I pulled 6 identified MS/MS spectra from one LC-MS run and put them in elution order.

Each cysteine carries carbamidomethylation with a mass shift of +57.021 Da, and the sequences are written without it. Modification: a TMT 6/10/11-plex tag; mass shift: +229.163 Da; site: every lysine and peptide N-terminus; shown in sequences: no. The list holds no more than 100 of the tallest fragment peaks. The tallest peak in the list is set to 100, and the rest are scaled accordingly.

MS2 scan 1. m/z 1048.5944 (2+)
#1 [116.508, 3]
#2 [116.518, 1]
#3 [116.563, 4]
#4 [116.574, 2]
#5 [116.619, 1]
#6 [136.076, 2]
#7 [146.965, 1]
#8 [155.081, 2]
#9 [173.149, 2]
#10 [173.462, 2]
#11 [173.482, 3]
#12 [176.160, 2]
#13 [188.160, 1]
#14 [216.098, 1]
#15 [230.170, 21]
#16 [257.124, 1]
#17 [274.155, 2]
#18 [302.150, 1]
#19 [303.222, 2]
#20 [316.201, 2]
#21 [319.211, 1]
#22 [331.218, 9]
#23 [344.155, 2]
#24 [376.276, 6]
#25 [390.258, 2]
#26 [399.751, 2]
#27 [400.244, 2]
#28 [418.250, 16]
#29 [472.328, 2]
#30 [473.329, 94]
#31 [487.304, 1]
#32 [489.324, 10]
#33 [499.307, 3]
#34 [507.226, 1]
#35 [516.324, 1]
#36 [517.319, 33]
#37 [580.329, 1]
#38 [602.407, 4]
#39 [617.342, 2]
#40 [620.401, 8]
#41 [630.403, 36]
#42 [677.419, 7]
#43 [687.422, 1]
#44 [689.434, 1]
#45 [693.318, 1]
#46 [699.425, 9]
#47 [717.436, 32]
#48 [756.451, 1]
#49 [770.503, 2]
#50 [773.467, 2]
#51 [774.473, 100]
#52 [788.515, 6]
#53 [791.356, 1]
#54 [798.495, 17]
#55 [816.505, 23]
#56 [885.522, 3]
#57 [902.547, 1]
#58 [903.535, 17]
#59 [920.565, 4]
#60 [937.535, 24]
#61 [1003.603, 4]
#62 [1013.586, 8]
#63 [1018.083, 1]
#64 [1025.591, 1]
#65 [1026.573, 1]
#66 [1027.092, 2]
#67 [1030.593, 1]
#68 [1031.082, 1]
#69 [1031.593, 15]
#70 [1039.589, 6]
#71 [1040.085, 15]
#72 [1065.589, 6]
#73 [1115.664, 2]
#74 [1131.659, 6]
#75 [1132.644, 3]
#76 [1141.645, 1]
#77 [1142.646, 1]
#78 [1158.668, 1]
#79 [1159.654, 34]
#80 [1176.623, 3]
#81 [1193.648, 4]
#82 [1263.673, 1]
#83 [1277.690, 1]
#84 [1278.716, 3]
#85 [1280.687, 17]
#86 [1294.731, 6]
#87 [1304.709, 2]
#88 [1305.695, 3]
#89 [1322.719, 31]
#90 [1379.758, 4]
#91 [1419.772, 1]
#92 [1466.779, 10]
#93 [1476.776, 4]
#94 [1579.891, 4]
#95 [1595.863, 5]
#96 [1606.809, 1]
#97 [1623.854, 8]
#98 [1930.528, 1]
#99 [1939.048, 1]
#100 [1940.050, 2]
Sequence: TSVISVSQQYPGFPK (0.99)
Modifications: only the fixed ones | Molecular formula: C91[13C]8H156N20[15N]2O27 | Bond coverage: 14 of 14
Fragment annotation: Y immonium = 136.076, int(PG) = 155.081, int(SQ) = 216.098, whole tag = 230.170, int(QQ) = 257.124, int(PGF) = 302.150, a1 = 303.222, b1 = 331.218, int(SQQ) = 344.155, y1 = 376.276, a2 = 390.258, b2-H2O = 400.244, b2 = 418.250, y2 = 473.329, a3 = 489.324, b3-H2O = 499.307, b3 = 517.319, a4 = 602.407, y3 = 620.401, b4 = 630.403, y4 = 677.419, b5-H2O = 699.425, b5 = 717.436, y5 = 774.473, b6-H2O = 798.495, b6 = 816.505, b7-H2O = 885.522, b7 = 903.535, y6 = 937.535, a8 = 1003.603, b8-H2O = 1013.586, b8 = 1031.593, precursor-H2O 2+ = 1039.589, precursor-NH3 2+ = 1040.085, y7 = 1065.589, a9 = 1131.659, b9-H2O = 1141.645, b9-H2O 13C = 1142.646, b9 = 1159.654, y8-NH3 = 1176.623, y8 = 1193.648, y9 = 1280.687, b10-H2O = 1304.709, b10-NH3 = 1305.695, b10 = 1322.719, y10 = 1379.758, b11 = 1419.772, y11 = 1466.779, a13 = 1595.863, b13 = 1623.854

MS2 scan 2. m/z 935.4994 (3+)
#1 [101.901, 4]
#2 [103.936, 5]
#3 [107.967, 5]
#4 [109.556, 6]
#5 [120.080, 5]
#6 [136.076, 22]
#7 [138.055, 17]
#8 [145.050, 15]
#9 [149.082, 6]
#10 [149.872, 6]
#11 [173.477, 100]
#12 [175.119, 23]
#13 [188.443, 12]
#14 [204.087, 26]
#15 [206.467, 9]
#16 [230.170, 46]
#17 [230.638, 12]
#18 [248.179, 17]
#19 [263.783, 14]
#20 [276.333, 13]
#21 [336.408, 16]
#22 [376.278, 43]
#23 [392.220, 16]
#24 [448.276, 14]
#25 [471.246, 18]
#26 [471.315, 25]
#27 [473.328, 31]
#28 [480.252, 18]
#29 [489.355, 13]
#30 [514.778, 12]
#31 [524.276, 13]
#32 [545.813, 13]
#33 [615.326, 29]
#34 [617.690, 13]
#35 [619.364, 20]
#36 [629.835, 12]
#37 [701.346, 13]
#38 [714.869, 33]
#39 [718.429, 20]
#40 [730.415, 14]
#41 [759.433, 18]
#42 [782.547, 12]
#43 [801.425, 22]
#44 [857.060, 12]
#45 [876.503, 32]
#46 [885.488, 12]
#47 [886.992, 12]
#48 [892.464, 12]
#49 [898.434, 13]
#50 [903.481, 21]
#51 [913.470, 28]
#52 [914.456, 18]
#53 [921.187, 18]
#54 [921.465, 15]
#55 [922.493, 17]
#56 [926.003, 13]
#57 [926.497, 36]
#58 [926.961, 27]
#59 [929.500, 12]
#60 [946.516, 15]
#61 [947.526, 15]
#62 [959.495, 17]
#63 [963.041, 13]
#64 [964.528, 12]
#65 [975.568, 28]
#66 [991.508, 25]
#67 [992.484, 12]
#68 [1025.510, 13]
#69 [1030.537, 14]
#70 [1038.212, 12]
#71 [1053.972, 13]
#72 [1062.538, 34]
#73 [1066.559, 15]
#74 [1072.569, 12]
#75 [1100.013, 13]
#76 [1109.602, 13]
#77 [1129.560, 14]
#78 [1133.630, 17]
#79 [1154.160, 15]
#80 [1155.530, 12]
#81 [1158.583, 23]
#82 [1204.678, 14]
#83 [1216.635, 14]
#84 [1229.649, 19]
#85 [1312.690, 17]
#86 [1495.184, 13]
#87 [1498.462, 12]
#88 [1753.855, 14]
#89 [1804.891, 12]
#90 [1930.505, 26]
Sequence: AAESAAASAAQAQATAASAVSAVQDK (0.90)
Modifications: only the fixed ones | Molecular formula: C111[13C]8H200N32[15N]2O43 | Bond coverage: 12 of 25
Fragment annotation: whole tag = 230.170, y1 = 376.278, y3 = 619.364, y11-NH3 2+ = 629.835, y4 = 718.429, b7 = 801.425, y6 = 876.503, precursor-H2O 3+ = 929.500, b9 = 959.495, y7 = 975.568, b10 = 1030.537, y9 = 1133.630, b11 = 1158.583, y10 = 1204.678, b12 = 1229.649

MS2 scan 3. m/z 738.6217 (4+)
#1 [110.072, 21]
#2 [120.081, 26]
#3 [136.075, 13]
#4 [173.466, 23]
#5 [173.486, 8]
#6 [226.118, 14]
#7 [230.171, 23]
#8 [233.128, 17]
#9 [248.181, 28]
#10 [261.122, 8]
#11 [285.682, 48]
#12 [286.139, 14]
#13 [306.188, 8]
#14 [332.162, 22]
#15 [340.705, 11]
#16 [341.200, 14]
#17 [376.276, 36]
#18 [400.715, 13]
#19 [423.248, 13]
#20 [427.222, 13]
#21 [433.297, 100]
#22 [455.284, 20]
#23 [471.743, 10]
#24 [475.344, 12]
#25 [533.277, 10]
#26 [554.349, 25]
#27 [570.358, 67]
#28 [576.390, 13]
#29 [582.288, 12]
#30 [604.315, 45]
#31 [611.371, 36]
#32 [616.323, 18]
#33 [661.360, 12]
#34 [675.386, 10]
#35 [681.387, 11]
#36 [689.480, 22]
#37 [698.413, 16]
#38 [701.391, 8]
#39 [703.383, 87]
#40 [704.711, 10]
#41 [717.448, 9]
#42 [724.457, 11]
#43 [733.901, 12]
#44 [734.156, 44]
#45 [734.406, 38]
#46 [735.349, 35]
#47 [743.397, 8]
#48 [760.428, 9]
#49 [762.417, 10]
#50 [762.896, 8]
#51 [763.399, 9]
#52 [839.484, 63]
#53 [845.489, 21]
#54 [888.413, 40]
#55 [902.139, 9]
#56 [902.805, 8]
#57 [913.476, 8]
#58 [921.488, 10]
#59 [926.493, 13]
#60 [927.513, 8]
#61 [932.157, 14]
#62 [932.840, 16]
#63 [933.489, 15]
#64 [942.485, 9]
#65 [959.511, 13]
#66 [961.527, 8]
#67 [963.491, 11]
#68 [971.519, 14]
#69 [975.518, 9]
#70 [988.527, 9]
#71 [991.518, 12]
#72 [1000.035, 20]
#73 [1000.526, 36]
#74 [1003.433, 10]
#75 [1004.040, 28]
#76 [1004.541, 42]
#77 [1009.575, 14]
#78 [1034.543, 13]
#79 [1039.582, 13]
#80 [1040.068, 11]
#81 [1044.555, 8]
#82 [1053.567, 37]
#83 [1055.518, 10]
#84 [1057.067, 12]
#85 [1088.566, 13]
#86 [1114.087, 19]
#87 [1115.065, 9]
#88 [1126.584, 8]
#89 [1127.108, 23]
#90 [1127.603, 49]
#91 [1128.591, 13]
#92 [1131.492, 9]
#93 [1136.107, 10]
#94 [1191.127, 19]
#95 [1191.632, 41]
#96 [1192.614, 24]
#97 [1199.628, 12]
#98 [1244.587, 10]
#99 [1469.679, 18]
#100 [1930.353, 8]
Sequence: SSEAVPYAVSYVPQLQDPTAHCFR (0.90)
Modifications: only the fixed ones | Molecular formula: C129[13C]4H200N33[15N]O40S | Bond coverage: 10 of 23
Fragment annotation: H immonium = 110.072, F immonium = 120.081, Y immonium = 136.075, whole tag = 230.171, b3 = 533.277, b4 = 604.315, a5 = 675.386, b5 = 703.383, y12 2+ = 735.349, y7 = 888.413, b7 = 963.491, y8 = 1003.433, b8 = 1034.543, y9 = 1131.492, y10 = 1244.587, y12 = 1469.679

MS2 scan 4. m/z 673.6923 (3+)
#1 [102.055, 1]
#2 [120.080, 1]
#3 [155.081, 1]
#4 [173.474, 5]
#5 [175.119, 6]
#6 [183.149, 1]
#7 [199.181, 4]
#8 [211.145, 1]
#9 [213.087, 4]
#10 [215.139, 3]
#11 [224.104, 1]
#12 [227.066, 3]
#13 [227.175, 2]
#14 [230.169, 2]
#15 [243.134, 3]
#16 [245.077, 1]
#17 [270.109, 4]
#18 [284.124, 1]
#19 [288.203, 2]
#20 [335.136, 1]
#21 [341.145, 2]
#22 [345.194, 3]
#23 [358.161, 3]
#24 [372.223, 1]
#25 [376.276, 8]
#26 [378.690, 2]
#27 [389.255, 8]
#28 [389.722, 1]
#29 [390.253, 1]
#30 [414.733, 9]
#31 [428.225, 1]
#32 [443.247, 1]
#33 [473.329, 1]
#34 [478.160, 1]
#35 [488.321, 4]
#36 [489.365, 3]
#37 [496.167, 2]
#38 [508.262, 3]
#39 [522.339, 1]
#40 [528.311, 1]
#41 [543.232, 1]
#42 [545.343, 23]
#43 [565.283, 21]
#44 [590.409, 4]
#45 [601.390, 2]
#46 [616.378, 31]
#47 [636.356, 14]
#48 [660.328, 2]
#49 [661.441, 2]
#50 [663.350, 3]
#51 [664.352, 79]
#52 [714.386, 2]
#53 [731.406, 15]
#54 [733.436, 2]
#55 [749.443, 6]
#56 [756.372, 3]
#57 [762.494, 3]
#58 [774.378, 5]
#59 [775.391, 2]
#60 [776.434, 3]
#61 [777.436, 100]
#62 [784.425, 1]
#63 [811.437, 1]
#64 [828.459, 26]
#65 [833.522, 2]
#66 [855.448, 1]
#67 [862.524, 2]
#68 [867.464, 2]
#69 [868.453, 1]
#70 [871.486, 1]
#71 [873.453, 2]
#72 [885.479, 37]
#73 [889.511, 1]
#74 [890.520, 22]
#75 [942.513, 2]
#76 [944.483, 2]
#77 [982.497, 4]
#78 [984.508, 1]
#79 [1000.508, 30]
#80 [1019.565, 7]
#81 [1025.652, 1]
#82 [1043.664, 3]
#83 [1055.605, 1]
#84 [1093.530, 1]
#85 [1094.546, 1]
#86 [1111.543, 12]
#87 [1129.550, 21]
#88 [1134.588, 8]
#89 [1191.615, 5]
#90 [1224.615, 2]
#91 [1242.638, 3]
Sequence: DYGVLIEDGPDAGVTLR (0.99)
Modifications: only the fixed ones | Molecular formula: C86[13C]4H144N21[15N]O30 | Bond coverage: 16 of 16
Fragment annotation: E immonium = 102.055, int(GP) = 155.081, y1 = 175.119, int(LI-CO) = 199.181, int(PD) = 213.087, int(TL) = 215.139, int(ED-H2O) = 227.066, int(LI) = 227.175, whole tag = 230.169, int(IE) = 243.134, int(ED) = 245.077, int(DGP) = 270.109, int(PDA) = 284.124, y2 = 288.203, int(GPDA) = 341.145, b1 = 345.194, int(IED) = 358.161, y3-NH3 = 372.223, y3 = 389.255, y8 2+ = 414.733, y9 2+ = 443.247, y4 = 488.321, b2 = 508.262, y5-NH3 = 528.311, y5 = 545.343, b3 = 565.283, y6 = 616.378, a4 = 636.356, b4 = 664.352, y7-NH3 = 714.386, y7 = 731.406, a5 = 749.443, b5 = 777.436, y8-NH3 = 811.437, y8 = 828.459, a6 = 862.524, y9-H2O = 867.464, y9-NH3 = 868.453, y9 = 885.479, b6 = 890.520, y10-H2O = 982.497, y10 = 1000.508, b7 = 1019.565, y11-H2O = 1111.543, y11 = 1129.550, b8 = 1134.588, b9 = 1191.615, y12-H2O = 1224.615, y12 = 1242.638

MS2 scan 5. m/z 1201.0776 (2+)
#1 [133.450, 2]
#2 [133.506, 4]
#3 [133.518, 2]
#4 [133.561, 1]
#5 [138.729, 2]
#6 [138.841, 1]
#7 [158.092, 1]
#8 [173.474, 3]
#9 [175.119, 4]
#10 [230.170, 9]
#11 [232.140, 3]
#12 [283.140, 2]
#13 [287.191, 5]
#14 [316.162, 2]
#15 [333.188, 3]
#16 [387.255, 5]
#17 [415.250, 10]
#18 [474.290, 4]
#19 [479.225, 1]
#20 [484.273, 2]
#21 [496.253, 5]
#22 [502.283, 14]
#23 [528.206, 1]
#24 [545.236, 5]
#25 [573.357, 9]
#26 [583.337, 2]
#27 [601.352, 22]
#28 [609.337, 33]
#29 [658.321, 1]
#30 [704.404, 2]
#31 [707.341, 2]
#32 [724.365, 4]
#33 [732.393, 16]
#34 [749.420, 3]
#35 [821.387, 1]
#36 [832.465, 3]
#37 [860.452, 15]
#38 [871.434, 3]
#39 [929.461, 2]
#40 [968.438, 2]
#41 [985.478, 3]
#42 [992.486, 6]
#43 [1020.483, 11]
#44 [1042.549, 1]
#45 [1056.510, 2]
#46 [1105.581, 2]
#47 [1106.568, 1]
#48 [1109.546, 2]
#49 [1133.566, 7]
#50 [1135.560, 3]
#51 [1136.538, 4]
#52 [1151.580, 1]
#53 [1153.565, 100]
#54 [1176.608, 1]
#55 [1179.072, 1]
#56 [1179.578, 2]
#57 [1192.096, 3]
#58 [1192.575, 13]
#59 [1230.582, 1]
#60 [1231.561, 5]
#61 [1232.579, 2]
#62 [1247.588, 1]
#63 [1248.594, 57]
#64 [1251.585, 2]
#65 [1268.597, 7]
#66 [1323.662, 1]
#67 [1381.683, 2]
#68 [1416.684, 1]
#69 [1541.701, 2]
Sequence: GQSVMQCIDPANFDIYTGR (0.99)
Modifications: only the fixed ones | Molecular formula: C100[13C]4H162N27[15N]O33S2 | Bond coverage: 18 of 18
Fragment annotation: y1-NH3 = 158.092, y1 = 175.119, whole tag = 230.170, y2 = 232.140, int(PAN) = 283.140, b1 = 287.191, y3-NH3 = 316.162, y3 = 333.188, a2 = 387.255, b2 = 415.250, a3 = 474.290, y4-NH3 = 479.225, b3-H2O = 484.273, y4 = 496.253, b3 = 502.283, int(PANFD) = 545.236, a4 = 573.357, b4-H2O = 583.337, b4 = 601.352, y5 = 609.337, int(PANFDI) = 658.321, y6-NH3 = 707.341, y6 = 724.365, b5 = 732.393, b6 = 860.452, y7 = 871.434, y8 = 985.478, a7 = 992.486, b7 = 1020.483, y9 = 1056.510, b8 = 1133.566, y10-H2O = 1135.560, y10-NH3 = 1136.538, y10 = 1153.565, precursor-NH3 2+ = 1192.575, b9-H2O = 1230.582, b9-NH3 = 1231.561, b9 = 1248.594, y11 = 1268.597, y12 = 1381.683, b11 = 1416.684, y13 = 1541.701

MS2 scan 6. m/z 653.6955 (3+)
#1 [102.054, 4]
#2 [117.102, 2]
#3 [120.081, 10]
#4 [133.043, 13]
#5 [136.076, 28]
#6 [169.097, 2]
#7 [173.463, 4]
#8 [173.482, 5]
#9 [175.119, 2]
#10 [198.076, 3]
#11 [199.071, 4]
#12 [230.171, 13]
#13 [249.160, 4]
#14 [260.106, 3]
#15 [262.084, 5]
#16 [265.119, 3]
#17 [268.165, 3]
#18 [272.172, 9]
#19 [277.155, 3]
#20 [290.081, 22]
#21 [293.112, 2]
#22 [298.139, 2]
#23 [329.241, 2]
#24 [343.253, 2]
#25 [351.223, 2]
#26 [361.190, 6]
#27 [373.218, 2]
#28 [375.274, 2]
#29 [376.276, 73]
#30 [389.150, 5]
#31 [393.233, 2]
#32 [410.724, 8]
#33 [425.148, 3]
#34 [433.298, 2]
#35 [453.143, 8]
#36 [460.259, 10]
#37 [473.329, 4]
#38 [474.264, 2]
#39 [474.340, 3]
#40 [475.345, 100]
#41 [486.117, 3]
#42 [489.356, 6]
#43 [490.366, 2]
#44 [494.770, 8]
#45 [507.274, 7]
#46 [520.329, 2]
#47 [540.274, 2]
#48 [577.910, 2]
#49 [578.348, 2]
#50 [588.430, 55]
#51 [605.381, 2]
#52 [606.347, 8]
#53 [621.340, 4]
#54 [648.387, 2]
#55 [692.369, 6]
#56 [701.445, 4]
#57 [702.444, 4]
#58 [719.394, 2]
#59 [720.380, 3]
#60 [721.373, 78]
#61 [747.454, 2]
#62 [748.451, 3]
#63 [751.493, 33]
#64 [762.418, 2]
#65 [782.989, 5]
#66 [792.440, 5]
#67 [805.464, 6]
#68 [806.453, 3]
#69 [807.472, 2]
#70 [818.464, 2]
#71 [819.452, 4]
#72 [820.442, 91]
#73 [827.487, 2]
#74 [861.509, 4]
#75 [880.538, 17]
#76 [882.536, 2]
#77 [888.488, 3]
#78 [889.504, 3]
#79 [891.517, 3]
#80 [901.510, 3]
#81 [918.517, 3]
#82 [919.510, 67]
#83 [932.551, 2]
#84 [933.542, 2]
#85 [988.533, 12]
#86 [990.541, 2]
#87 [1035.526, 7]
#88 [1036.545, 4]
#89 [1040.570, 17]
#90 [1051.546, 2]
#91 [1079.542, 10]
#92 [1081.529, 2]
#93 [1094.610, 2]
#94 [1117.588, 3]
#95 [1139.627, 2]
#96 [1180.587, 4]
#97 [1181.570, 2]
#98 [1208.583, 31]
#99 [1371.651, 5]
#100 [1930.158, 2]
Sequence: YNVDVVCEYLVK (0.99)
Modifications: only the fixed ones | Molecular formula: C84[13C]8H145N17[15N]2O25S | Bond coverage: 11 of 11
Fragment annotation: E immonium = 102.054, C(cam) immonium = 133.043, Y immonium = 136.076, whole tag = 230.171, int(YL-CO) = 249.160, int(VC) = 260.106, int(CE-CO) = 262.084, int(EY-CO) = 265.119, int(YL) = 277.155, int(CE) = 290.081, int(EY) = 293.112, y1 = 376.276, int(VCE) = 389.150, b1 = 393.233, int(CEY) = 453.143, y2 = 475.345, b2 = 507.274, a3 = 578.348, y3 = 588.430, b3 = 606.347, b4 = 721.373, y4 = 751.493, b5 = 820.442, y5 = 880.538, a6 = 891.517, b6 = 919.510, y6 = 1040.570, a7 = 1051.546, b7 = 1079.542, y7 = 1139.627, a8 = 1180.587, b8 = 1208.583, b9 = 1371.651

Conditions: Sampled organism(s): Chlamydomonas reinhardtii. Recorded for this sample: material: extracellular vesicles from culture medium. Peptides were produced with trypsin as the protease. The measurements used Orbitrap Fusion as the mass spectrometer and HCD for fragmentation.